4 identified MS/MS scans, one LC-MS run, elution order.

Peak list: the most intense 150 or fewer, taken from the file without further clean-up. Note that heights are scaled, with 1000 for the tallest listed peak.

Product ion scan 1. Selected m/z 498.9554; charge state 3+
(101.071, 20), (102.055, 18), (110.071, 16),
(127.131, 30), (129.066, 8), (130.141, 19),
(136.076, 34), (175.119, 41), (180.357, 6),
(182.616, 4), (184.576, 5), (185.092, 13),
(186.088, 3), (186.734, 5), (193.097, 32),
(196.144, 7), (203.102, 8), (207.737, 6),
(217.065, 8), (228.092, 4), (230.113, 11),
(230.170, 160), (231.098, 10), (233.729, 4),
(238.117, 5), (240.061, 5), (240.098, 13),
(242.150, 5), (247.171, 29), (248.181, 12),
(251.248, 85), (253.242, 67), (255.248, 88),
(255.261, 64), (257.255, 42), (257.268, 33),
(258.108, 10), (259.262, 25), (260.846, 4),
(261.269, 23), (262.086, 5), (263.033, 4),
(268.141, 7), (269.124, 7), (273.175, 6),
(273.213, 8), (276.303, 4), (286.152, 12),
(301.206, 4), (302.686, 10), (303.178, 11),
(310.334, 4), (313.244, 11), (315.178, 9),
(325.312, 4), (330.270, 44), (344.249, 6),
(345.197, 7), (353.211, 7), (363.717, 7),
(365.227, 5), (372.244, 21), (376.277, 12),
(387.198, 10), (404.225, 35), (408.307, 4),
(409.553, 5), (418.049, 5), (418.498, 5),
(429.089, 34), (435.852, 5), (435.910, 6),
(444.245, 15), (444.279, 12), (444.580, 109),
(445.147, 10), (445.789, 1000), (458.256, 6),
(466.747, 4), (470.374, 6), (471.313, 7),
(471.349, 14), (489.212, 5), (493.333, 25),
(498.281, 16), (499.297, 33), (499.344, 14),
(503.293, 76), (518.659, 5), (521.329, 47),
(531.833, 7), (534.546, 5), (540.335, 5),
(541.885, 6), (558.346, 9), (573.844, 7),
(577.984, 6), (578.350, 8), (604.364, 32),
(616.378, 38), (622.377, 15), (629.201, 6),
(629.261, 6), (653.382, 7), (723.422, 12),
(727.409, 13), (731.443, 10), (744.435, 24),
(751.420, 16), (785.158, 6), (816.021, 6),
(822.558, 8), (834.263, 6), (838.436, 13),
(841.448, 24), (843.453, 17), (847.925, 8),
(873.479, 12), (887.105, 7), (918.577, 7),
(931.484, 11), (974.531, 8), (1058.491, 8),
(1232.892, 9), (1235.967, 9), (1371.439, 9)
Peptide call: K[+229.1629]YTEQLVTQR
Estimated confidence: fairly high
Other contenders: n/a
Measured neutral mass: 1493.844 Da
Fragment ions: immonium Q = 101.071, immonium E = 102.055, reporter = 127.131, reporter = 130.141, immonium Y = 136.076, y1 = 175.119, tag ion = 230.170, y2-NH3 = 286.152, b3-H2O^2+ = 302.686, y2 = 303.178, a1 = 330.270, y6-H2O^2+ = 363.717, y3-NH3 = 387.198, y3 = 404.225, a2 = 493.333, y4 = 503.293, b2 = 521.329, b3-H2O = 604.364, y5 = 616.378, b3 = 622.377, a4 = 723.422, y6-NH3 = 727.409, y6 = 744.435, b4 = 751.420, y7 = 873.479, y8 = 974.531

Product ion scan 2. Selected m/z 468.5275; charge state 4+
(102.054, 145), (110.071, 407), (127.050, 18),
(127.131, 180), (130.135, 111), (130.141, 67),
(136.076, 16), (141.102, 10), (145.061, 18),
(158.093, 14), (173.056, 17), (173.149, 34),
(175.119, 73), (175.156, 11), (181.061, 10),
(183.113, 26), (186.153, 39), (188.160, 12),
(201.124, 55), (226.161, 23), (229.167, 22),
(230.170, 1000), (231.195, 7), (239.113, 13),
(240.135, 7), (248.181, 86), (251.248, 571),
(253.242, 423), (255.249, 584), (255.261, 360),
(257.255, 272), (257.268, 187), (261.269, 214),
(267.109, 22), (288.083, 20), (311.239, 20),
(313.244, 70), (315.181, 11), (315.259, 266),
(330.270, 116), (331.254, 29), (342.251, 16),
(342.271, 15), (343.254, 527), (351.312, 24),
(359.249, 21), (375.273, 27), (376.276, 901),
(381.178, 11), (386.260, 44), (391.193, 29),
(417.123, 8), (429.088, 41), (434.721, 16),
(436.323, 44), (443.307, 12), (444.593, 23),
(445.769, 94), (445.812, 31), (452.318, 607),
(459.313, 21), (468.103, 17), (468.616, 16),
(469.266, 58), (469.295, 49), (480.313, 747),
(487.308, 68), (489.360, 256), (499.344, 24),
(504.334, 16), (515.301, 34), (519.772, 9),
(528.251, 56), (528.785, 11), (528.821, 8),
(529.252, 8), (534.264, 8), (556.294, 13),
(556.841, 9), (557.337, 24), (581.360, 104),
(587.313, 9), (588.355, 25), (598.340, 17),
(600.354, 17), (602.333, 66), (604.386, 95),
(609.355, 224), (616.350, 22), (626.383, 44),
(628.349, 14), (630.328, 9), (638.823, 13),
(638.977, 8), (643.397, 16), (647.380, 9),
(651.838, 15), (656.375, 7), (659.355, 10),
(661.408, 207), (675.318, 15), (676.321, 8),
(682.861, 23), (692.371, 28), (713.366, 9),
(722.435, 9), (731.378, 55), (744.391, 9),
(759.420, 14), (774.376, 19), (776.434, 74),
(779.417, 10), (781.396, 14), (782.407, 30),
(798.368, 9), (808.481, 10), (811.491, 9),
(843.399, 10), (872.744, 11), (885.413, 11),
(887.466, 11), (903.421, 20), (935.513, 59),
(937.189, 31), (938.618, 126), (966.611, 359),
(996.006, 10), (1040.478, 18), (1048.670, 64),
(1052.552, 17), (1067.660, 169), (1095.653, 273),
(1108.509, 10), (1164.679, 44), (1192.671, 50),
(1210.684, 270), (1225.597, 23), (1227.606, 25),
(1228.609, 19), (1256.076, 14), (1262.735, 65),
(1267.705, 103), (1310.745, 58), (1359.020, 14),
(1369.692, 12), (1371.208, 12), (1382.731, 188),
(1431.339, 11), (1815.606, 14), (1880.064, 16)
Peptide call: [+229.1629]-IHEK[+229.1629]EN[+0.9840]GDIK[+229.1629]
Estimated confidence: high
Other contenders: n/a
Measured neutral mass: 1870.081 Da
Fragment ions: immonium E = 102.054, immonium H = 110.071, reporter = 127.131, reporter = 130.135, reporter = 130.141, internal-N[+0.9840]G-CO = 145.061, internal-N[+0.9840]G = 173.056, tag ion = 230.170, internal-HE-CO = 239.113, internal-HE = 267.109, internal-N[+0.9840]GD = 288.083, a1 = 315.259, b1 = 343.254, y1-NH3 = 359.249, y1 = 376.276, internal-EN[+0.9840]GD = 417.123, a2 = 452.318, internal-EK[+229.1629]-CO = 459.313, internal-EK[+229.1629]-H2O = 469.295, b2 = 480.313, internal-EK[+229.1629] = 487.308, y2 = 489.360, a3 = 581.360, internal-EK[+229.1629]E-H2O = 598.340, internal-K[+229.1629]EN[+0.9840] = 602.333, y3 = 604.386, b3 = 609.355, internal-EK[+229.1629]E = 616.350, y4-H2O = 643.397, internal-K[+229.1629]EN[+0.9840]G = 659.355, y4 = 661.408, b8-H2O^2+ = 682.861, internal-EK[+229.1629]EN[+0.9840] = 731.378, y5 = 776.434, y6-H2O = 887.466, a4 = 938.618, b4 = 966.611, a5 = 1067.660, b5 = 1095.653, b6-H2O = 1192.671, b6 = 1210.684, y7 = 1262.735, b7 = 1267.705, b8 = 1382.731

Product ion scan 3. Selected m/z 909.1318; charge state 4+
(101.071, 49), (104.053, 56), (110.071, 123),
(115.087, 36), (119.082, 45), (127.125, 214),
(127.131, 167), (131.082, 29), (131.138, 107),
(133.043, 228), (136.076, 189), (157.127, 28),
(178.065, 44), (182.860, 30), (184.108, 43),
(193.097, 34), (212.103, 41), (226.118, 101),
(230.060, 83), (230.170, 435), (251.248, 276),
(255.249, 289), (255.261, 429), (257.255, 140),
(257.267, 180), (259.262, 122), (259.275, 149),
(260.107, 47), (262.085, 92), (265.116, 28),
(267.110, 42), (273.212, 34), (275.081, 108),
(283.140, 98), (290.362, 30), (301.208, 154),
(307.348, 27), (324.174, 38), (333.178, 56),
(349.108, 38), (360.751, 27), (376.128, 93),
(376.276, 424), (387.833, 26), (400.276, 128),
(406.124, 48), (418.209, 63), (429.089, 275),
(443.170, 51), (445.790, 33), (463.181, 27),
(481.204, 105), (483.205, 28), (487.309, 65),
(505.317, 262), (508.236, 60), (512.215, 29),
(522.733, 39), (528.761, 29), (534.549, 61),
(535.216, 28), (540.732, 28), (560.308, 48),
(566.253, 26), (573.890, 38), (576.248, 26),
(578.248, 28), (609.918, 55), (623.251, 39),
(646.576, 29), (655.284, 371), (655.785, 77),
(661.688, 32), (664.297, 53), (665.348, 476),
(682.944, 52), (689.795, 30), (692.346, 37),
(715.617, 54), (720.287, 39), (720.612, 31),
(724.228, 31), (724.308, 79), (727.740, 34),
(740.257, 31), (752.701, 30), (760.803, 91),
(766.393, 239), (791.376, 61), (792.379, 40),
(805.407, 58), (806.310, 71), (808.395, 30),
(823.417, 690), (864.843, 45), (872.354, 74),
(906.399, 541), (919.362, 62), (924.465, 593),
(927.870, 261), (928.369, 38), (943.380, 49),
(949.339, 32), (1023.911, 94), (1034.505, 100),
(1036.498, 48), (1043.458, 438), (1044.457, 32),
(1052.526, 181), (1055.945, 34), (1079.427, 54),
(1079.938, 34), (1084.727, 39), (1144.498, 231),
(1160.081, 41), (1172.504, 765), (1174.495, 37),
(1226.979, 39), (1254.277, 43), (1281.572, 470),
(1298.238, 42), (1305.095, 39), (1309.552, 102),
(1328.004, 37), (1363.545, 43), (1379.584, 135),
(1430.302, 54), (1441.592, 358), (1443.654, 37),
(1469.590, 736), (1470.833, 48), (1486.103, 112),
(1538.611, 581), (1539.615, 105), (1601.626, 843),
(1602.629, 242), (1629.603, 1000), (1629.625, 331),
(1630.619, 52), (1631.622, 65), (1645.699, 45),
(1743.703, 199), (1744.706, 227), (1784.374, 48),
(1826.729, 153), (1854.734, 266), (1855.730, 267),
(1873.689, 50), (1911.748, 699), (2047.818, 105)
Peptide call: [+229.1629]-AVC[+57.0215]C[+57.0215]ADHEHC[+57.0215]C[+57.0215]PQGYTC[+57.0215]NMQTGTC[+57.0215]EK[+229.1629] isolated at M+1
Estimated confidence: high
Other contenders: n/a
Measured neutral mass: 3632.498 Da (M+1 peak)
Fragment ions: immonium Q = 101.071, immonium M = 104.053, immonium H = 110.071, reporter = 127.125, reporter = 127.131, reporter = 131.138, immonium C(cam) = 133.043, immonium Y = 136.076, internal-PQ = 226.118, tag ion = 230.170, internal-VC[+57.0215] = 260.107, internal-TC[+57.0215] = 262.085, internal-YT = 265.116, internal-HE = 267.110, a1 = 273.212, internal-C[+57.0215]N = 275.081, internal-PQG = 283.140, b1 = 301.208, y3-H2O^2+ = 324.174, y3^2+ = 333.178, internal-TC[+57.0215]N = 376.128, y1 = 376.276, b2 = 400.276, internal-C[+57.0215]NM = 406.124, internal-C[+57.0215]PQG = 443.170, y2-H2O = 487.309, y2 = 505.317, b3 = 560.308, b9^2+ = 655.284, b9^2+ M+1 = 655.785, y3 = 665.348, y4 = 766.393, b5 = 791.376, b5 M+1 = 792.379, y5-H2O = 805.407, b11-H2O^2+ = 806.310, y5 = 823.417, b6 = 906.399, b13-NH3^2+ = 919.362, y6 = 924.465, b13^2+ = 927.870, b13^2+ M+1 = 928.369, y7-H2O = 1034.505, b7 = 1043.458, b7 M+1 = 1044.457, y7 = 1052.526, b16-H2O^2+ = 1079.427, b16-H2O^2+ M+1 = 1079.938, b8 = 1172.504, a9 = 1281.572, b9 = 1309.552, a10 = 1441.592, b10 = 1469.590, a11 = 1601.626, a11 M+1 = 1602.629, b11 = 1629.625, b11 M+1 = 1630.619, b11 M+2 = 1631.622, a13 = 1826.729, b13 = 1854.734, b13 M+1 = 1855.730, b14 = 1911.748

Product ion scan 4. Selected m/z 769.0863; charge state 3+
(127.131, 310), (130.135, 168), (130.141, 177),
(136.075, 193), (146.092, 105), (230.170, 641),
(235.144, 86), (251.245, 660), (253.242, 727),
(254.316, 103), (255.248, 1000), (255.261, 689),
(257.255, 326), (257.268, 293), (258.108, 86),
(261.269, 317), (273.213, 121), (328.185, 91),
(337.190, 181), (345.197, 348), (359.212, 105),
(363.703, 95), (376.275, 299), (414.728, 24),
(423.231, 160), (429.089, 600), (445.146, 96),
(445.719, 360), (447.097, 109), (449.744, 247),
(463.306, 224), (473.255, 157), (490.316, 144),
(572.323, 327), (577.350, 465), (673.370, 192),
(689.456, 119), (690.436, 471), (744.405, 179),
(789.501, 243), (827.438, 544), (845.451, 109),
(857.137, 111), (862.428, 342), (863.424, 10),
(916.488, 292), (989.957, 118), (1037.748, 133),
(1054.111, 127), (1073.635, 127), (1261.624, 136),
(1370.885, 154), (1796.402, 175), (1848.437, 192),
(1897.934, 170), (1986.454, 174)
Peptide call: [+229.1629]-N[+0.9840]QVTATAADGTQQVINSK[+229.1629]
Estimated confidence: high
Other contenders: n/a
Measured neutral mass: 2304.237 Da
Fragment ions: reporter = 127.131, reporter = 130.135, reporter = 130.141, tag ion = 230.170, internal-AAD = 258.108, b1 = 345.197, y1 = 376.275, y2 = 463.306, b2 = 473.255, b3 = 572.323, y3 = 577.350, b4 = 673.370, y4 = 690.436, b5 = 744.405, y5 = 789.501, b6-H2O = 827.438, b6 = 845.451, b7 = 916.488

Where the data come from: The sample derives from Cyprinodon variegatus. The sample: run type: fraction series; material: liver; sex: male; TMT mix: 5 ethinyl estradiol 100 ng/L pools and 5 solvent control (DMSO) pools; time: 7 days exposure. Cleavage enzyme: trypsin. The instrument used was LTQ Orbitrap Elite.